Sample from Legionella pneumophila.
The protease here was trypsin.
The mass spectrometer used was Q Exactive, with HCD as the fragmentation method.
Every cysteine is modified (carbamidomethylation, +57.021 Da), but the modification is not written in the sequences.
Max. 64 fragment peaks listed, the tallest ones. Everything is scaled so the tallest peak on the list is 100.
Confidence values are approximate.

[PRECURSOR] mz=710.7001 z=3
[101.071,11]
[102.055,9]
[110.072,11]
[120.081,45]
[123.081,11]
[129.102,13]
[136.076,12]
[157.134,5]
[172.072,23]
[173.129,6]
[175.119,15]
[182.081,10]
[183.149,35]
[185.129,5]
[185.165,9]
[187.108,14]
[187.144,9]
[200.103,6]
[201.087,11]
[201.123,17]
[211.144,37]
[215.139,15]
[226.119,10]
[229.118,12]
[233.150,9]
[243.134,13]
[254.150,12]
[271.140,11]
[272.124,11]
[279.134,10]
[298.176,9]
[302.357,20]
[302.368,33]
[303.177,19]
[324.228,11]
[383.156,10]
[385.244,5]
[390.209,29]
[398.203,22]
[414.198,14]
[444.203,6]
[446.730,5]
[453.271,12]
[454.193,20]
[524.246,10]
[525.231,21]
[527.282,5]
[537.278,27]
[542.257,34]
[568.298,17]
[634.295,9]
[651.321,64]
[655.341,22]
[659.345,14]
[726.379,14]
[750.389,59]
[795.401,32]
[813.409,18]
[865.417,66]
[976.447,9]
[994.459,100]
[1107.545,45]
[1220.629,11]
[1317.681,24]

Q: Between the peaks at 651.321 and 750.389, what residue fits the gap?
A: A gap of 99.068 fits valine (V), residue mass 99.068.

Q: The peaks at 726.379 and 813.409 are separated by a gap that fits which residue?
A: Gap: 87.030 | Match: serine (S) | Residue mass: 87.032

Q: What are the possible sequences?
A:
  QAAEAAIASPLLEDVNFSGAR (prob. 99%)

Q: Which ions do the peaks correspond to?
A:
101.071 a1
102.055 imm. E
120.081 imm. F
157.134 internal-AI-CO
175.119 y1
183.149 internal-PL-CO
185.129 internal-AI
200.103 b2
201.087 internal-AE
211.144 internal-PL
215.139 internal-LE-CO
243.134 internal-LE
271.140 b3
272.124 internal-AAE
298.176 internal-SPL
303.177 y3
324.228 internal-PLL
383.156 b4-NH3
390.209 y4
453.271 internal-PLLE
454.193 b5-NH3
524.246 b6-H2O
525.231 b6-NH3
537.278 y5
542.257 b6
568.298 internal-PLLED
634.295 y6-NH3
651.321 y6
655.341 b7
659.345 y12^2+
726.379 b8
750.389 y7
795.401 b9-H2O
813.409 b9
865.417 y8
976.447 y9-H2O
994.459 y9
1107.545 y10
1220.629 y11
1317.681 y12

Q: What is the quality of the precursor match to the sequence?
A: The deviation from the calculated m/z of 710.6990 is +1.5 ppm.